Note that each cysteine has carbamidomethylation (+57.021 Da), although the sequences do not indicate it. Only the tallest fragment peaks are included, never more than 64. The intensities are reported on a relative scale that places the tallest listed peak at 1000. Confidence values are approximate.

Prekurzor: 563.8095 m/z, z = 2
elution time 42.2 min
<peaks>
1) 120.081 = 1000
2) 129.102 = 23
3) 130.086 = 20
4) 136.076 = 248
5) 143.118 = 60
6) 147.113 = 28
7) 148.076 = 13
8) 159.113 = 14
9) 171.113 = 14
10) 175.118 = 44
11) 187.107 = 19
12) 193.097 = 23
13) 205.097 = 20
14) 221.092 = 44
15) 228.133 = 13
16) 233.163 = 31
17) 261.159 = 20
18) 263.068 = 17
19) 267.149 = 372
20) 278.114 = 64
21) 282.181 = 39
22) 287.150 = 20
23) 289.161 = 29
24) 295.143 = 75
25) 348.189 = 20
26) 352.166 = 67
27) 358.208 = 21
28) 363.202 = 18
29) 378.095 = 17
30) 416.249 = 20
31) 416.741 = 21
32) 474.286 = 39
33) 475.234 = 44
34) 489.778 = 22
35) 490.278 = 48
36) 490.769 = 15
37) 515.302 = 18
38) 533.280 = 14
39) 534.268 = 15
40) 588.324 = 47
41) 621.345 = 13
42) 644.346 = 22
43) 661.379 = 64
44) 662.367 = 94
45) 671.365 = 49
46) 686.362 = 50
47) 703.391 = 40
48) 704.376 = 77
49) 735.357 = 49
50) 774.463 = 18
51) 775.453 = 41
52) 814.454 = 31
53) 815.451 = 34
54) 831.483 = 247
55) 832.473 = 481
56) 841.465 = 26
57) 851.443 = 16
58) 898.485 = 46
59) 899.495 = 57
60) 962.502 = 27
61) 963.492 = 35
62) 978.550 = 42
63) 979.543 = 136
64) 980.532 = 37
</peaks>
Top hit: FFGLFRPDK [0.99]
Monoisotopic mass: 1125.5971 Da
Protein match: Glucan endo-1,3-beta-glucosidase, acidic-like (OLEA9_A066957, A0A8S0T8E1)
Neutral mass: 1125.604 Da
Peak assignments:
* 147.11 = y1 +K
* 515.30 = y4 +RPD
* 662.37 = y5 +F
* 775.45 = y6 +L
* 832.47 = y7 +G
* 416.74 = y7²⁺
* 979.54 = y8 +F
* 490.28 = y8²⁺
* 295.14 = b2 +FF
* 352.17 = b3 +G
* 129.10 = y1-H2O
* 130.09 = y1-NH3
* 644.35 = y5-H2O
* 814.45 = y7-H2O
* 815.45 = y7-NH3
* 962.50 = b8-H2O
* 963.49 = b8-NH3
* 267.15 = a2
* 143.12 = int. GL-CO
* 171.11 = int. GL
* 205.10 = int. FG
* 261.16 = int. LF
* 474.29 = int. GLFR
* 120.08 = immonium F

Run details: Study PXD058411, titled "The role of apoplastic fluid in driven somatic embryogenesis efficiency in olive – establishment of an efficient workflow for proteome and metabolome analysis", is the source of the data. The specimen is from Olea europaea subsp. europaea. Conditioned medium centrifuged, filtered (0.45/0.22 µm), lyophilized, TCA/acetone precipitated (or loaded directly), S-Trap trypsin digestion, C18 StageTip cleanup; nanoLC on 50 cm C18, 90 min gradient, Orbitrap Exploris 240 positive DDA top20 HCD. Protein cleavage by trypsin. Data acquired on Orbitrap Exploris 240.